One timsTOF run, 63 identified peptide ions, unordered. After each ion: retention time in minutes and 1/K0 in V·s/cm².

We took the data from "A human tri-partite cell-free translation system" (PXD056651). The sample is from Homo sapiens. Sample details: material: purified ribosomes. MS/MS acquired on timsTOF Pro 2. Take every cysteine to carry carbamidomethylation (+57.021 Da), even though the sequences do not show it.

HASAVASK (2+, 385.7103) RT 1.4 min; 1/K0 = 0.763
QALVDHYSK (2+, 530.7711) RT 17.6 min; 1/K0 = 0.864
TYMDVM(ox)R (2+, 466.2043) RT 26.2 min; 1/K0 = 0.789
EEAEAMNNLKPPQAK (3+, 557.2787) RT 37.1 min; 1/K0 = 0.866
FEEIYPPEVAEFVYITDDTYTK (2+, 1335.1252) RT 104.7 min; 1/K0 = 1.368
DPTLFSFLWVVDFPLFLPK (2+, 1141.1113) RT 107.7 min; 1/K0 = 1.257
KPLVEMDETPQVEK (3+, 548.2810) RT 46.1 min; 1/K0 = 0.762
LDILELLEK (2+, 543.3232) RT 104.5 min; 1/K0 = 0.854
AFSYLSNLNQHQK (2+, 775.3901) RT 49.1 min; 1/K0 = 1.072
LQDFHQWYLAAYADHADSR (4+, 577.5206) RT 73.3 min; 1/K0 = 0.870
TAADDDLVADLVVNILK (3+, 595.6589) RT 105.8 min; 1/K0 = 0.864
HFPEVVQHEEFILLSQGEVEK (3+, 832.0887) RT 82.2 min; 1/K0 = 1.029
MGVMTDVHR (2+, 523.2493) RT 26.7 min; 1/K0 = 0.846
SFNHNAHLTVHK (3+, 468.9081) RT 12.8 min; 1/K0 = 0.729
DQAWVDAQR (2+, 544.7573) RT 33.4 min; 1/K0 = 0.875
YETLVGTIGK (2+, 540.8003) RT 55.6 min; 1/K0 = 0.868
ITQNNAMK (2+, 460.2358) RT 10.1 min; 1/K0 = 0.784
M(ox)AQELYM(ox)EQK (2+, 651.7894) RT 21.3 min; 1/K0 = 0.932
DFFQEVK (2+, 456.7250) RT 57.7 min; 1/K0 = 0.811
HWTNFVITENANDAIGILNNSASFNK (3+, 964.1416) RT 97.7 min; 1/K0 = 1.029
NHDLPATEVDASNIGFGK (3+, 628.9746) RT 61.1 min; 1/K0 = 0.938
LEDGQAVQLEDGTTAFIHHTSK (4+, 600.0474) RT 61.5 min; 1/K0 = 0.847
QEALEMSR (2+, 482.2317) RT 24.6 min; 1/K0 = 0.829
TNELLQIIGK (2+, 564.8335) RT 79.9 min; 1/K0 = 0.875
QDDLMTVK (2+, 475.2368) RT 34.6 min; 1/K0 = 0.832
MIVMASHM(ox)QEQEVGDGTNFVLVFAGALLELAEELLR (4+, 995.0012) RT 108.2 min; 1/K0 = 1.022
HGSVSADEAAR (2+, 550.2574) RT 9.1 min; 1/K0 = 0.832
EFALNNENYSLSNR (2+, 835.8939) RT 60.8 min; 1/K0 = 1.052
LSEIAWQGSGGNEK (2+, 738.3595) RT 46.4 min; 1/K0 = 0.980
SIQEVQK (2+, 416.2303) RT 12.3 min; 1/K0 = 0.751
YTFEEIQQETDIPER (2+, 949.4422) RT 70.3 min; 1/K0 = 1.120
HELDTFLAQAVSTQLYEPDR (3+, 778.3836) RT 93.2 min; 1/K0 = 0.989
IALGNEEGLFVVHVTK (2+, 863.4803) RT 79.0 min; 1/K0 = 1.137
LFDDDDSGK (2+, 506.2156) RT 25.5 min; 1/K0 = 0.816
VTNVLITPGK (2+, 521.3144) RT 47.8 min; 1/K0 = 0.848
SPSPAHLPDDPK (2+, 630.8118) RT 26.0 min; 1/K0 = 0.921
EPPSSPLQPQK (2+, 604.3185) RT 30.7 min; 1/K0 = 0.894
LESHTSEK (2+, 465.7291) RT 3.8 min; 1/K0 = 0.787
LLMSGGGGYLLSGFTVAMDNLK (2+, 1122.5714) RT 104.8 min; 1/K0 = 1.265
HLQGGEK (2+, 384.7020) RT 1.0 min; 1/K0 = 0.735
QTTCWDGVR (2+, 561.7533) RT 31.1 min; 1/K0 = 0.858
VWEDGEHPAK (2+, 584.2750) RT 15.1 min; 1/K0 = 0.872
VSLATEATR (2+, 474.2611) RT 26.9 min; 1/K0 = 0.810
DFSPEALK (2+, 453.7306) RT 49.3 min; 1/K0 = 0.776
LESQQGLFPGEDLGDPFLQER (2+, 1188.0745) RT 99.3 min; 1/K0 = 1.254
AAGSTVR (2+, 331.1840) RT 5.7 min; 1/K0 = 0.688
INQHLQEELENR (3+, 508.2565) RT 33.7 min; 1/K0 = 0.779
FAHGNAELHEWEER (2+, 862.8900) RT 34.2 min; 1/K0 = 1.115
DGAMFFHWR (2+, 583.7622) RT 74.2 min; 1/K0 = 0.889
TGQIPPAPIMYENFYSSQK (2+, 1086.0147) RT 85.6 min; 1/K0 = 1.195
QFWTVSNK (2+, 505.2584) RT 47.3 min; 1/K0 = 0.823
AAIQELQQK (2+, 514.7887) RT 26.9 min; 1/K0 = 0.838
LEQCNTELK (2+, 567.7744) RT 19.4 min; 1/K0 = 0.869
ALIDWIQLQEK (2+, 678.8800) RT 92.5 min; 1/K0 = 0.973
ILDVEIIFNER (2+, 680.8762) RT 97.9 min; 1/K0 = 0.979
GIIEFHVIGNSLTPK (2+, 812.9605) RT 78.4 min; 1/K0 = 1.090
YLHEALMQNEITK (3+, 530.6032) RT 47.8 min; 1/K0 = 0.791
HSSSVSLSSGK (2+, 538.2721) RT 10.5 min; 1/K0 = 0.848
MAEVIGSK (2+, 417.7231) RT 24.5 min; 1/K0 = 0.755
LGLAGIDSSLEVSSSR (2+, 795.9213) RT 76.4 min; 1/K0 = 1.052
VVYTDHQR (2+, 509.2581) RT 9.7 min; 1/K0 = 0.828
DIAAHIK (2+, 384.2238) RT 19.8 min; 1/K0 = 0.749
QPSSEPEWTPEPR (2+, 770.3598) RT 44.7 min; 1/K0 = 0.999